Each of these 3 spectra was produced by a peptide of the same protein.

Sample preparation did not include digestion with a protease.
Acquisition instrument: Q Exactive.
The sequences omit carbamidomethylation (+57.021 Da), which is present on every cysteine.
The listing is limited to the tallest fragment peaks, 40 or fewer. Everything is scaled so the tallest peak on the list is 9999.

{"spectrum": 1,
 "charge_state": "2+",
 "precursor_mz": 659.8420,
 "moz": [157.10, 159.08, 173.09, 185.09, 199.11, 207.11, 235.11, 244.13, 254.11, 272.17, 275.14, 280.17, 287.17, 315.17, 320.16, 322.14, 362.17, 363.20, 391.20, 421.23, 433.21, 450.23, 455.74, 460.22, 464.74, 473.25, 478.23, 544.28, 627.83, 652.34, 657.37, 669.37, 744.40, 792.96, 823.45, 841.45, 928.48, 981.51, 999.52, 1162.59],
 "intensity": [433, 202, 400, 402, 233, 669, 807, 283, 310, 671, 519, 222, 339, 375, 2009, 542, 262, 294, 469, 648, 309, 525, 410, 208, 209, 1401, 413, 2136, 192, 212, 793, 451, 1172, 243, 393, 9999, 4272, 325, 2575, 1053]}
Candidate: GVYASPSIAGSRPG
Confidence: 99%
Interpreted peaks:
y2 +PG	173.09
y5 +GSR	473.25
y6 +A	544.28
y7 +I	657.37
y8 +S	744.40
y9 +P	841.45
y9++	421.23
y10 +S	928.48
y10++	464.74
y11 +A	999.52
y12 +Y	1162.59
b2 +GV	157.10
b3 +Y	320.16
b4 +A	391.20
b5 +S	478.23
y9-H2O	823.45
y10-H2O++	455.74
y11-H2O	981.51
b5-H2O	460.22
a4	363.20
a5	450.23
internal AS	159.08
internal SP	185.09
internal YA-CO	207.11
internal YA	235.11
internal YAS	322.14

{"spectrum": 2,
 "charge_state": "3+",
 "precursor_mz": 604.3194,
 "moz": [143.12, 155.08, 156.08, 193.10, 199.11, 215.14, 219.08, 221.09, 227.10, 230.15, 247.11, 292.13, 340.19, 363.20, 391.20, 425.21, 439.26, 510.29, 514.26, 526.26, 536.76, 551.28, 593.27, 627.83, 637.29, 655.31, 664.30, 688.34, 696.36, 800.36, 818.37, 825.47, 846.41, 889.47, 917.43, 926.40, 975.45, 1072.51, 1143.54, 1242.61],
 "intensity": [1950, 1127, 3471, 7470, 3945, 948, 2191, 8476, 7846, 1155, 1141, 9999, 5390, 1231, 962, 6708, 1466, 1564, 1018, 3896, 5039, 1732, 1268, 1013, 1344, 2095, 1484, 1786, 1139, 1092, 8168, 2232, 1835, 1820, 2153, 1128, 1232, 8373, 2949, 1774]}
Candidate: KTPEIVAPESAHAAFDK
Confidence: 99%
Interpreted peaks:
y5	551.28
y6 +H	688.34
y8 +SA	846.41
y9 +E	975.45
y10 +P	1072.51
y10++	536.76
y11 +A	1143.54
y12 +V	1242.61
b2 +KT	230.15
y3-H2O	391.20
internal PEI	340.19
internal PEIV	439.26
internal PEIVA	510.29
internal PESAHA	593.27

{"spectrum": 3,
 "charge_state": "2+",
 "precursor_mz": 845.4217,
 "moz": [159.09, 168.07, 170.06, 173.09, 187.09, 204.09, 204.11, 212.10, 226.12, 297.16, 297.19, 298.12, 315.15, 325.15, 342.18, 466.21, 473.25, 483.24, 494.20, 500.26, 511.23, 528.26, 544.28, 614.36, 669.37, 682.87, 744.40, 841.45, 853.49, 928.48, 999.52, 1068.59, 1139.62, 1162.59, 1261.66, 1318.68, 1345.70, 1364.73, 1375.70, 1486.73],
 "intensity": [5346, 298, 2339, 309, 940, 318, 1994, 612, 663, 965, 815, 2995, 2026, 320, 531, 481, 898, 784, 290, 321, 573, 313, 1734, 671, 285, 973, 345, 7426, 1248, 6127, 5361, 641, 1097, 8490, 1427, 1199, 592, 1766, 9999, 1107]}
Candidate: WQGGVYASPSIAGSRPG
Confidence: 99%
Interpreted peaks:
y2 +PG	173.09
y5 +GSR	473.25
y6 +A	544.28
y8 +SI	744.40
y9 +P	841.45
y10 +S	928.48
y11 +A	999.52
y11++	500.26
y12 +Y	1162.59
y13 +V	1261.66
y14 +G	1318.68
y15 +G	1375.70
b2 +WQ	315.15
b5 +GGV	528.26
y16-NH3	1486.73
b2-NH3	298.12
b5-NH3	511.23
internal QGGV	342.18
imm(W)	159.09

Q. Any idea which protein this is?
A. Sphingosine-1-phosphate lyase 1 (Sgpl1, Q8R0X7, Mus musculus).

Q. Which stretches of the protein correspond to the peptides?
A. KTPEIVAPESAHAAFDK (231-247), WQGGVYASPSIAGSRPG (382-398), GVYASPSIAGSRPG (385-398).

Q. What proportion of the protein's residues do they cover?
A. 34 of its 568 residues (6%).